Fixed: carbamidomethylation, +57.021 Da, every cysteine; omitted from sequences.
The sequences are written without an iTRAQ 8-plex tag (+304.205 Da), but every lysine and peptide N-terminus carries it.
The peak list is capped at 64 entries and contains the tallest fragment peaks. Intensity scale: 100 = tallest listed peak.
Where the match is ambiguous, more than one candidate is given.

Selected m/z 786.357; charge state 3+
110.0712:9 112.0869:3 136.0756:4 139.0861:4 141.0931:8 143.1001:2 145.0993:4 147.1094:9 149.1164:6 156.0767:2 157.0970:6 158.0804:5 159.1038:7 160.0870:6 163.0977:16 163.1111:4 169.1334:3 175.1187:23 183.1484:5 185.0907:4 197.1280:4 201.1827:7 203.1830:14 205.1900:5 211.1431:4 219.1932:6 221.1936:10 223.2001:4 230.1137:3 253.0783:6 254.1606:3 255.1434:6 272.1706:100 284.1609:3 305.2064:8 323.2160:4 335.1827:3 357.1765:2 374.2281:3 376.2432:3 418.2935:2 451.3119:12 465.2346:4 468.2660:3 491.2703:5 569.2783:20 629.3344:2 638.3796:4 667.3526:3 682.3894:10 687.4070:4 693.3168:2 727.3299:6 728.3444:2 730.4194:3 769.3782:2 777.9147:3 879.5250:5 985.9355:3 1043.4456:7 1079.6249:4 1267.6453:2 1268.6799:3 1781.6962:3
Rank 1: CFDINCRDEPIMDDPR [moderate]
Measured neutral mass: 2356.049 Da
Fragment matches: 272.1706 -> y2; 175.1187 -> y1; 1043.4456 -> b14++; 727.3299 -> b3; 255.1434 -> y2-NH3; 465.2346 -> b1; 254.1606 -> y2-H2O; 985.9355 -> b13++; 112.0869 -> R-NH3 immonium; 728.3444 -> y6-H2O; 693.3168 -> b8++

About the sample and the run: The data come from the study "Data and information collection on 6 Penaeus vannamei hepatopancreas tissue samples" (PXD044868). Species sampled: Penaeus vannamei. Sample conditions: material: hepatopancreas; treatment: white spot syndrome virus infection; time: 12 h post infection. Digestion of the proteins employed trypsin. The experiment used Q Exactive HF as its mass spectrometer.